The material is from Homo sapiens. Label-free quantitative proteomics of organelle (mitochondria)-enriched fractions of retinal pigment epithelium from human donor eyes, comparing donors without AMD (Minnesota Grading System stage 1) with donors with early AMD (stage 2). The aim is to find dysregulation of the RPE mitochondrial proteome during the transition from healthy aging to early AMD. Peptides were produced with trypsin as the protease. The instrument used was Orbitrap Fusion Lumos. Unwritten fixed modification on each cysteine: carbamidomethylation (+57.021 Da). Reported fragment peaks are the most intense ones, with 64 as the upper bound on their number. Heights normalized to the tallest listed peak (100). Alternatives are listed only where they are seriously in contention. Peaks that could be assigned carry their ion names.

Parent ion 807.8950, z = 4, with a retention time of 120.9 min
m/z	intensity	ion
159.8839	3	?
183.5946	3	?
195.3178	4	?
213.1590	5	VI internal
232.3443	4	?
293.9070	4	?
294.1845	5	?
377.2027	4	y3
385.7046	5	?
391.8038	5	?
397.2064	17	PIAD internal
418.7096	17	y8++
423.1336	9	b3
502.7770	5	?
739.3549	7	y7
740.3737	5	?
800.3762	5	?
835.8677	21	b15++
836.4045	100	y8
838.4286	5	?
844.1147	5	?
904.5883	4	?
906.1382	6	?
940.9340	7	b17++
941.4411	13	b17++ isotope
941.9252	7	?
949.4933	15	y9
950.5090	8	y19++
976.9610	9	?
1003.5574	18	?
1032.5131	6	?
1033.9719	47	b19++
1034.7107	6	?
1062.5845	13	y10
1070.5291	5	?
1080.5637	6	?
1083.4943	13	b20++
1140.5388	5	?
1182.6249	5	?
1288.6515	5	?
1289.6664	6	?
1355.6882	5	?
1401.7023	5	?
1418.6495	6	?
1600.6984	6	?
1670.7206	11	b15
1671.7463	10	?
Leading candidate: DCFIIYQGHHGDVGAPIADVILPGAAYTEK selected as M+1 (45%) / DCFIIYQ[Deamidated]GHHGDVGAPIADVILPGAAYTEK (25%)
Observed mass: 3227.551 Da (M+1 peak)